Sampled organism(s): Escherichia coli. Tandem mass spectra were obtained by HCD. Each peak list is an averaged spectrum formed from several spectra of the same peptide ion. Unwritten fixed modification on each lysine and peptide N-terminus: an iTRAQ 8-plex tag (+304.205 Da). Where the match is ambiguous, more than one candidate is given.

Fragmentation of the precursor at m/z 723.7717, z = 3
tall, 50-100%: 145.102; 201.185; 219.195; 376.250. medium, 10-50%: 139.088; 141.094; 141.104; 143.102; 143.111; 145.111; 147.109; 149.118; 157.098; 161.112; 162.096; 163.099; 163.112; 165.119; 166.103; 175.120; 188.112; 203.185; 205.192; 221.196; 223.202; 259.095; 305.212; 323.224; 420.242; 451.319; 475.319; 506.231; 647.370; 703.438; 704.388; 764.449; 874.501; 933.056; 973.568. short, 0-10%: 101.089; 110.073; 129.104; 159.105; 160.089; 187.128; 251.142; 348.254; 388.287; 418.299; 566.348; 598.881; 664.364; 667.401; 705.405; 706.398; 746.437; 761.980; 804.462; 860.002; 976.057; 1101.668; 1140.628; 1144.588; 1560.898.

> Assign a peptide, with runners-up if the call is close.
AVGDGVAVKPTDK
ID confidence: almost certain
Also possible: -

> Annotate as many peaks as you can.
whole tag (305.212) | a1 (348.254) | b1 (376.250) | y1 (451.319) | b2 (475.319) | y2 (566.348) | y5 2+ (598.881) | b4 (647.370) | y3 (667.401) | b9 2+ (703.438) | b5 (704.388) | y4-H2O (746.437) | y9 2+ (761.980) | y4 (764.449) | b12 2+ (860.002) | b7 (874.501) | b8 (973.568)